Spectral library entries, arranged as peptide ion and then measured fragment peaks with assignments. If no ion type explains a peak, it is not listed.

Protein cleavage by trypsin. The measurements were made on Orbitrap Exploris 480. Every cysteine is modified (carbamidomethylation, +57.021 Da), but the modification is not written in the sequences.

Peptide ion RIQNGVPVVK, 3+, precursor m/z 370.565
112.09	5 [immonium R-NH3]
129.10	52 [y1-H2O]
130.09	15 [y1-NH3]
147.11	28 [y1]
246.18	26 [y2]
270.19	12 [b2]
296.20	9 [int. VPV]
345.25	6 [y3]
353.22	7 [int. GVPV]
398.25	33 [b3]
442.30	83 [y4]
495.27	4 [b4-NH3]
512.29	24 [b4]
541.32	21 [a5]
552.29	6 [b5-NH3]
569.32	100 [b5]
Conf.: firm